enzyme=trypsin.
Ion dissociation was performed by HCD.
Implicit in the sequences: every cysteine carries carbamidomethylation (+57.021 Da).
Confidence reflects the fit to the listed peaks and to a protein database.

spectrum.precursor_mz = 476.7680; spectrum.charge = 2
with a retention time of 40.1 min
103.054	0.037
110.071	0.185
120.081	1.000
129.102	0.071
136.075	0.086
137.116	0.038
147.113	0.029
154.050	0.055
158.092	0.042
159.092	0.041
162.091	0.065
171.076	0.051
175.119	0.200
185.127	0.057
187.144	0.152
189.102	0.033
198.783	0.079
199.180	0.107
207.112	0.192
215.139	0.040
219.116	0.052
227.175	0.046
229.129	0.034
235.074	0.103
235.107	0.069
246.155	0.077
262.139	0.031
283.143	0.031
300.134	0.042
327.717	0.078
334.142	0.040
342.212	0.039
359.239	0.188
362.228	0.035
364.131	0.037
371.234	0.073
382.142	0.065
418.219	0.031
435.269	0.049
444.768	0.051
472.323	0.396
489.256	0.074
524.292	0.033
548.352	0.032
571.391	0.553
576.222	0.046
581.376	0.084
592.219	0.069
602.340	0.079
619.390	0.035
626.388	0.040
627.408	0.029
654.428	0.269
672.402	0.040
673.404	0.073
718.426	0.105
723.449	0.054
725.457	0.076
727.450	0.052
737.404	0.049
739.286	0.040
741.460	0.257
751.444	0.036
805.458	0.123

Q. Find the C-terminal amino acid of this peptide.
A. It is arginine (R).

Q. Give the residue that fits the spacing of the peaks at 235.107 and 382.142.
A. Delta = 147.035; match: methionine (M) with oxidation (residue mass 147.035).

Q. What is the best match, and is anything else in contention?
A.
* FSM[Oxidation]VILAR [99%]

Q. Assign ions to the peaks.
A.
* 120.08 = immonium F
* 158.09 = y1-NH3
* 175.12 = y1
* 185.13 = internal LA
* 199.18 = internal IL-CO
* 207.11 = a2
* 227.18 = internal IL
* 229.13 = y2-NH3
* 235.07 = internal SM[Oxidation]
* 235.11 = b2
* 246.16 = y2
* 334.14 = internal SM[Oxidation]V
* 342.21 = y3-NH3
* 359.24 = y3
* 364.13 = b3-H2O
* 382.14 = b3
* 444.77 = precursor-CH4SO²⁺
* 472.32 = y4
* 571.39 = y5
* 654.43 = y6-CH4SO
* 718.43 = y6
* 741.46 = y7-CH4SO
* 805.46 = y7

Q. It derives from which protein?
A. Ribosome assembly protein METTL17, mitochondrial (METTL17, Q9H7H0), residues 369 to 376.

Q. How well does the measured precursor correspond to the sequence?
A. Computed m/z 476.7679, giving +0.3 ppm error.

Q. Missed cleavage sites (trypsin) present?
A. Zero.